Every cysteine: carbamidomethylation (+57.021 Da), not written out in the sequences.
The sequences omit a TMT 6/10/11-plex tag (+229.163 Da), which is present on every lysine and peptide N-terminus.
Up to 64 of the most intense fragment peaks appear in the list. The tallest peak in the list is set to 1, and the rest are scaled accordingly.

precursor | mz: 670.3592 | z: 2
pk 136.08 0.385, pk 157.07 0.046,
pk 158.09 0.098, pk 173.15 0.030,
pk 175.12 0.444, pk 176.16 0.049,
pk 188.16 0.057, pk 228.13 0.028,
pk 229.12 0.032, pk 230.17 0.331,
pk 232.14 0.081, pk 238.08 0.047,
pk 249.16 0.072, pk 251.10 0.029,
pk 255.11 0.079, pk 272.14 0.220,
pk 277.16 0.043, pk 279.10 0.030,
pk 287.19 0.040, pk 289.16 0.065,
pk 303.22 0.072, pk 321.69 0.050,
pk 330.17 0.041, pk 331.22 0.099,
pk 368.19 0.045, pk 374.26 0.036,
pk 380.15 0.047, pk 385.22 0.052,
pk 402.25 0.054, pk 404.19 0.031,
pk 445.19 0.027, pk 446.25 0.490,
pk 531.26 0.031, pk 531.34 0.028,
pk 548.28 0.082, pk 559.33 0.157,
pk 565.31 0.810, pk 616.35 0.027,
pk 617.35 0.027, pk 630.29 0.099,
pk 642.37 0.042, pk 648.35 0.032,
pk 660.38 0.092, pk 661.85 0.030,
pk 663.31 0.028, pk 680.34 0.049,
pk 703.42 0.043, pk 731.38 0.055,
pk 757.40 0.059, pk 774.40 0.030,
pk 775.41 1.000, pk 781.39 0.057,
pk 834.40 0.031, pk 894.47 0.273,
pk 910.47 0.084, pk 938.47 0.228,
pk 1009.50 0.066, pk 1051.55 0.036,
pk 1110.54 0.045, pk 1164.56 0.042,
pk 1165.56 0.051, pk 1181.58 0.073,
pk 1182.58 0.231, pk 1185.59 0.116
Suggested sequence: TDLTDYLNR
Reliability: 99%
Runners-up: nothing close
Elemental formula: C55[13C]4H95N14[15N]O20 | Calculated mass: 1338.6982 Da | Precursor mass error: +4.2 ppm | Cleavages seen: 8 of 8 | Neutral mass: 1338.704 Da | Residues whose order the peaks leave open: none
Fragment matches:
* 136.08 = imm. Y
* 158.09 = y(1)-NH3
* 175.12 = y(1)
* 228.13 = internal LN
* 229.12 = internal DL
* 230.17 = tag ion
* 249.16 = internal YL-CO
* 251.10 = internal DY-CO
* 272.14 = y(2)-NH3
* 277.16 = internal YL
* 279.10 = internal DY
* 289.16 = y(2)
* 303.22 = a(1)
* 330.17 = internal DLT
* 331.22 = b(1)
* 380.15 = internal TDY
* 385.22 = y(3)-NH3
* 402.25 = y(3)
* 445.19 = internal DLTD
* 446.25 = b(2)
* 531.34 = a(3)
* 548.28 = y(4)-NH3
* 559.33 = b(3)
* 565.31 = y(4)
* 642.37 = b(4)-H2O
* 660.38 = b(4)
* 661.85 = p-NH3++
* 663.31 = y(5)-NH3
* 680.34 = y(5)
* 757.40 = b(5)-H2O
* 775.41 = b(5)
* 781.39 = y(6)
* 894.47 = y(7)
* 910.47 = a(6)
* 938.47 = b(6)
* 1009.50 = y(8)
* 1051.55 = b(7)

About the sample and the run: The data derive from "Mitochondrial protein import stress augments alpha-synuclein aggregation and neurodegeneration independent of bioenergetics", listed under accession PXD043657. In terms of species, the sample is from Mus musculus. The sample: material: spinal cord, Triton X-100 insoluble fraction; extract: 0.5% Triton X-100 insoluble fraction. Digest: trypsin. These spectra were measured on Orbitrap Fusion Lumos.